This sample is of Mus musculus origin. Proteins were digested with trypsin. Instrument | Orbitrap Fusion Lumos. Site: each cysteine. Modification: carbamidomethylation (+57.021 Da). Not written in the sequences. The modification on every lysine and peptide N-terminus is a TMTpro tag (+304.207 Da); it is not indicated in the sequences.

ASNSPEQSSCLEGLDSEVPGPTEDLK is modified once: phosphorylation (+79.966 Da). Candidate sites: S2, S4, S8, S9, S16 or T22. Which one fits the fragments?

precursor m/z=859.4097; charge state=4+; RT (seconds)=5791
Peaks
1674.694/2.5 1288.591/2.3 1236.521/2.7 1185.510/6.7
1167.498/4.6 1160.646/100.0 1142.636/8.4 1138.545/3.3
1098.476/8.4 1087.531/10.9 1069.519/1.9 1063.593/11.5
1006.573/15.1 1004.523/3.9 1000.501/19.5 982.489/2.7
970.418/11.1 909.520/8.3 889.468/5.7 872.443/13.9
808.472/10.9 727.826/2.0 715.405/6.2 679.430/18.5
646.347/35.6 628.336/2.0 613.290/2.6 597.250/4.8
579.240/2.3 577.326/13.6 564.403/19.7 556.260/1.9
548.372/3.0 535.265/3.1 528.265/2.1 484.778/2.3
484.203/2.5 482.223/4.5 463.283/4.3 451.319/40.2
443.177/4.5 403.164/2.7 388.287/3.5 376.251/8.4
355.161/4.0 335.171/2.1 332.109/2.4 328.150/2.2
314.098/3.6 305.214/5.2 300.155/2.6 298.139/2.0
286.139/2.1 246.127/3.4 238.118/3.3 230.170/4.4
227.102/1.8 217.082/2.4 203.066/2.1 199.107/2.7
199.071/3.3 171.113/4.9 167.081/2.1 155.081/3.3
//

Answer: S4 (ASNS(ph)PEQSSCLEGLDSEVPGPTEDLK). Compatible with b2 at 463.283 and b3 at 577.326: S4. Not compatible: S2. A fit to b6 at 970.418 and b7 at 1098.476 is obtained with S4 and not with S8. Fits S4, not S9: b6 at 970.418, b7 at 1098.476 and b8 at 1185.510.

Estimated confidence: 0.99
Peak identities: 1160.646 [y8]; 451.319 [y1]; 646.347 [b4-H3PO4]; 564.403 [y2]; 1000.501 [b7-H3PO4]; 679.430 [y3]; 1006.573 [y6]; 872.443 [b6-H3PO4]; 577.326 [b3]; 1063.593 [y7]; 970.418 [b6]; 808.472 [y4]; 1087.531 [b8-H3PO4]; 1142.636 [y8-H2O]; 376.251 [b1]; 1098.476 [b7]; 909.520 [y5]; 1185.510 [b8]; 305.214 [intact tag]; 171.113 [int GL]; 597.250 [int PGPTED]; 1167.498 [b8-H2O]; 443.177 [int PTED]; 482.223 [int PGPTE]; 463.283 [b2]; 355.161 [int PEQ]; 314.098 [int DSE-H2O]; 199.071 [int SE-H2O]; 155.081 [int PG]; 403.164 [int CLE]; 199.107 [int PT]; 300.155 [int LEG]; 1674.694 [b12]; 332.109 [int DSE]; 217.082 [int SE]; 328.150 [int PTE]; 286.139 [int GLD]; 203.066 [int DS]; 556.260 [int PTEDL]; 227.102 [int PE]